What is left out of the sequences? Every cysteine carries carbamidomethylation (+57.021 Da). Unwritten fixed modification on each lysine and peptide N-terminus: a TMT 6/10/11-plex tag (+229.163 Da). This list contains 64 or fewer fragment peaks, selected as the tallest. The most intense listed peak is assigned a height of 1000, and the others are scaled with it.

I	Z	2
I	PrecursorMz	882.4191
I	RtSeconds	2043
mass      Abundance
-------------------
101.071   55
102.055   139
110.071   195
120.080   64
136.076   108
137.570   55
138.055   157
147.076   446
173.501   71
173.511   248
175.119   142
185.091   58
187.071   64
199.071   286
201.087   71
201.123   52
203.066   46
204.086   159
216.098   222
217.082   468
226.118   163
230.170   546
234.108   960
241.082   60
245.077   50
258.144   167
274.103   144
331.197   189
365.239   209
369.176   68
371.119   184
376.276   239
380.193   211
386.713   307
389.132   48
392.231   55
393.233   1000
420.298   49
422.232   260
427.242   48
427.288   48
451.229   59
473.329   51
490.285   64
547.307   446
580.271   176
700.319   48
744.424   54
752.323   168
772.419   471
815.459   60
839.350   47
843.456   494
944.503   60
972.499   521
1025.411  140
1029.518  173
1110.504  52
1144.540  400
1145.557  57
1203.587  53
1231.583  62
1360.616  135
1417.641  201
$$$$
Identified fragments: immonium Q 101.071 | immonium E 102.055 | immonium Y 136.076 | y_1 147.076 | int. EG 187.071 | int. AE 201.087 | int. LS 201.123 | int. DS 203.066 | y_2-H2O 216.098 | y_2-NH3 217.082 | int. PQ 226.118 | cleaved tag 230.170 | y_2 234.108 | int. GLS 258.144 | int. SEG 274.103 | a_1 365.239 | int. PGPQ 380.193 | int. EGDS 389.132 | b_1 393.233 | int. PGPQA 451.229 | b_2 490.285 | b_3 547.307 | int. PGPQAE 580.271 | a_5 744.424 | b_5 772.419 | a_6 815.459 | b_6 843.456 | a_7 944.503 | b_7 972.499 | b_8 1029.518 | b_9 1144.540 | a_10 1203.587 | b_10 1231.583 | b_11 1360.616 | b_12 1417.641
What it could be:
1. YPGPQAEGDSEGLSQ | very high, 99%
Formula: C72[13C]4H115N18[15N]O29
Calculated mass: 1762.8213 Da
Cleavages seen: 13 of 14
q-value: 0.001

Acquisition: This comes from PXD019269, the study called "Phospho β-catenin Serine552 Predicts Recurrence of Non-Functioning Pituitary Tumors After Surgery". The sample was taken from Homo sapiens. SDS lysis of frozen tumour tissue, pooling per subgroup, trypsin digestion, TMT 4-plex labelling, basic pH RP fractionation into 12 fractions, TiO2 phosphopeptide enrichment; nanoLC-MS/MS on Orbitrap Fusion/Velos, HCD, data-dependent. Recorded for this sample: material: pituitary tumour tissue; clinical group: non-functioning pituitary tumour; extract: TiO2 phosphopeptide enrichment; tmt channels: non-invasive/non-recurrent (126), invasive (127, 129), recurrent (130); fraction: bRPLC fraction 8. Protease used: trypsin. Peptides were fragmented with HCD.